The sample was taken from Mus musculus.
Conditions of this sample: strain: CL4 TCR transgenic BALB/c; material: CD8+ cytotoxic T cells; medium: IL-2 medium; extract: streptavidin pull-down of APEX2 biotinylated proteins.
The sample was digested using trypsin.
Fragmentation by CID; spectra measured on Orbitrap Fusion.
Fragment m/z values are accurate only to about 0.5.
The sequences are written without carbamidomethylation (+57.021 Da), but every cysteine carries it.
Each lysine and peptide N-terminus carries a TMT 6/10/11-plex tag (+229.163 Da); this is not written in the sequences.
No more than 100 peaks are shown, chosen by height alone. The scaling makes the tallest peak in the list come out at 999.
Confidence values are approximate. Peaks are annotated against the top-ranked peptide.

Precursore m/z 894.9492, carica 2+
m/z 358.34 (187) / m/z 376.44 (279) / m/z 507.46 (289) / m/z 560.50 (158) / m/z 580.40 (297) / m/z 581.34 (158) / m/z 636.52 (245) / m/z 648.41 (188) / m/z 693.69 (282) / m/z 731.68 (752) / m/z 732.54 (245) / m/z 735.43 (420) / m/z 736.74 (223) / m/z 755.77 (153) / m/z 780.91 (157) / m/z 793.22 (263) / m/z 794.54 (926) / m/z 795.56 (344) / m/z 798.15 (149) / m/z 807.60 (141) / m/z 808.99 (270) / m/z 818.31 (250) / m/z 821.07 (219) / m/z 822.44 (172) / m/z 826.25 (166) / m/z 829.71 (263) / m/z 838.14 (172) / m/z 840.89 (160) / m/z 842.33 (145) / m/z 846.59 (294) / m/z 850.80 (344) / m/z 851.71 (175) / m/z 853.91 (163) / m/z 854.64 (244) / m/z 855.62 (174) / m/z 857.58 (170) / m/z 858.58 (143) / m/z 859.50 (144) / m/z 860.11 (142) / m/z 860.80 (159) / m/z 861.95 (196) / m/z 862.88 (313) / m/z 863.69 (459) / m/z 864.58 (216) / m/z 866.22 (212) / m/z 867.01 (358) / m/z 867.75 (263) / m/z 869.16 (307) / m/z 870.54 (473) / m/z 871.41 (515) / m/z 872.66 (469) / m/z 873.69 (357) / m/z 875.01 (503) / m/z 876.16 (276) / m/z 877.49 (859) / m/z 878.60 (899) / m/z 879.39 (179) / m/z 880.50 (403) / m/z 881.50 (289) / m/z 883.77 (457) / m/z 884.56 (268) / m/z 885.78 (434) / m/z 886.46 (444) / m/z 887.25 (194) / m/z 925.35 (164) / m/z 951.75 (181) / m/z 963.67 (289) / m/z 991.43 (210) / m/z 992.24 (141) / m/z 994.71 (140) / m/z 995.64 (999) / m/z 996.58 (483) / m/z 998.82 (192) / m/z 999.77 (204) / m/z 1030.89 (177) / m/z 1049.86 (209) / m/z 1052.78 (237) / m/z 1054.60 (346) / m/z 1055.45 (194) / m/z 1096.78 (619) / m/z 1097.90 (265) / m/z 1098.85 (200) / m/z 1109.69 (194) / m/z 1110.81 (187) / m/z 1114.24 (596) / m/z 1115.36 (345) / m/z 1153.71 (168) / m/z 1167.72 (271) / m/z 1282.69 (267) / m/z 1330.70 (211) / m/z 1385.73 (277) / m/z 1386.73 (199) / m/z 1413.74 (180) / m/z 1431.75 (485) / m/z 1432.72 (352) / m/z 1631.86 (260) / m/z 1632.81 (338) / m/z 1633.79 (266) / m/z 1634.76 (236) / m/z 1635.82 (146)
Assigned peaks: 376.44 (y1); 507.46 (y2); 636.52 (y3); 735.43 (y4); 864.58 (y5); 995.64 (y6); 1167.72 (y8); 1330.70 (y9); 1431.75 (y10); 358.34 (b1); 794.54 (b5); 1054.60 (b7); 1153.71 (b8); 1282.69 (b9); 1413.74 (b10); 846.59 (y5-H2O); 1385.73 (a10); 885.78 (precursor-H2O 2+); 795.56 (b5 iso1); 996.58 (y6 iso1); 1055.45 (b7 iso1); 1432.72 (y10 iso1)
ID: QTYGDMEVEMK
ID confidence: confident
Formula: C71[13C]8H127N15[15N]2O25S2
Calculated monoisotopic mass: 1787.8840 Da
Precursor mass error: -0.1 ppm
Matched intensity: 27%
Bond coverage: 9 of 10
Observed mass: 1787.884 Da